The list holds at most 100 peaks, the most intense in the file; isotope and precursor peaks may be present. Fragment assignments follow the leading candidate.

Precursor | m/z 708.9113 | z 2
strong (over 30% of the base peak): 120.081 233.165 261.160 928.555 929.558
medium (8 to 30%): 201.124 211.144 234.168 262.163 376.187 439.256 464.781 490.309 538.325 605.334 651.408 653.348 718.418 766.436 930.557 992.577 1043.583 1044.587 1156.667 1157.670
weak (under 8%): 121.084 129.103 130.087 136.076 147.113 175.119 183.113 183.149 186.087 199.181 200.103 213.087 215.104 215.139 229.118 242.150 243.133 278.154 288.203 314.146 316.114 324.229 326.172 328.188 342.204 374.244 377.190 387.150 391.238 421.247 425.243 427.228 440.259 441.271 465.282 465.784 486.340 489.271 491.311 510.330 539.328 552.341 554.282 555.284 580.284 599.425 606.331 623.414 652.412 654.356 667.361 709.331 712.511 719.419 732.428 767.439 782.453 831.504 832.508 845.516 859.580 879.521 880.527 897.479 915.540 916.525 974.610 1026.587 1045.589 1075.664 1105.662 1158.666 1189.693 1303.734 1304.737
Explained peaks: y1+ = 147.113, y2+ = 278.154, y3+ = 391.238, y4+ = 490.309, y5+ = 605.334, y6+ = 718.418, y7+ = 831.504, y8+ = 928.555, y8++ = 464.781, y9+ = 1043.583, y10+ = 1156.667, y11+ = 1303.734, b2+ = 261.160, b3+ = 374.244, b4+ = 489.271, b9+ = 1026.587, y1-H2O+ = 129.103, y1-NH3+ = 130.087, a2+ = 233.165, int PL-CO = 183.149, int LD-CO = 201.124, int PL = 211.144, int DP = 213.087, int DV = 215.104, int LD = 229.118, int PLL = 324.229, int LDP = 326.172, int LDV = 328.188, int LLD = 342.204, int FLD = 376.187, int LDPL = 439.256, int LLDV = 441.271, int PLLDV = 538.325, int PLLDVL = 651.408, F immonium = 120.081, F immonium 13C = 121.084, a2+ 13C = 234.168, b2+ 13C = 262.163, int FLD 13C = 377.190, int LDPL 13C = 440.259, y8++ 13C = 465.282, y8++ 13C2 = 465.784, y4+ 13C = 491.311, int PLLDV 13C = 539.328, int PLLDVL 13C = 652.412, y6+ 13C = 719.419, y7+ 13C = 832.508, y8+ 13C = 929.558, y8+ 13C2 = 930.557, y9+ 13C = 1044.587, y9+ 13C2 = 1045.589, y10+ 13C = 1157.670, y10+ 13C2 = 1158.666, y11+ 13C = 1304.737
First choice: IFLDPLLDVLMK
Probability correct: 99%
Close rivals: none close
Monoisotopic mass: 1415.8098 Da
Error: -1.2 ppm
Share of listed intensity explained: 82%
Cleavages seen: 11 of 11
Protein match: tRNA (guanosine(18)-2'-O)-methyltransferase TARBP1 (TARBP1, Q13395)
Protein positions: 665-676
Neutral mass: 1415.808 Da
Order not shown by the fragments: none

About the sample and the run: Species of origin: Homo sapiens. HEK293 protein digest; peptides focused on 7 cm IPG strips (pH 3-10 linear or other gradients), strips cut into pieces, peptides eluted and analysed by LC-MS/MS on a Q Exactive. The sample: run type: fraction series; strain: HEK293; material: cells; dose: 250 µg peptide; fraction: 02. Protein cleavage by trypsin. How were the ions fragmented? By HCD.